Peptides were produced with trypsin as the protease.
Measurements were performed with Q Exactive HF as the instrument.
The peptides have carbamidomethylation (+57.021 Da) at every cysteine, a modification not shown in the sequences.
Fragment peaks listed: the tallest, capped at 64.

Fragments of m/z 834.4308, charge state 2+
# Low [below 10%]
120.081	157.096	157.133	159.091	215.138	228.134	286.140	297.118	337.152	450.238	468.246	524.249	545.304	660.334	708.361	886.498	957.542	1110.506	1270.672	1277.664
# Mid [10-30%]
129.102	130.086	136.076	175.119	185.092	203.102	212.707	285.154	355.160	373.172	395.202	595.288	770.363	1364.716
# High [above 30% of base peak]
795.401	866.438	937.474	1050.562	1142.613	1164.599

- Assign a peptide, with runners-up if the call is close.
  TTTSINLAASLAEYGR, 99%

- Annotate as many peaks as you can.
  175.119 [y1] | 395.202 [y3] | 524.249 [y4] | 595.288 [y5] | 708.361 [y6] | 795.401 [y7] | 866.438 [y8] | 937.474 [y9] | 1050.562 [y10] | 1164.599 [y11] | 1277.664 [y12] | 1364.716 [y13] | 203.102 [b2] | 185.092 [b2-H2O] | 286.140 [b3-H2O] | 373.172 [b4-H2O] | 228.134 [int(IN)] | 136.076 [imm Y]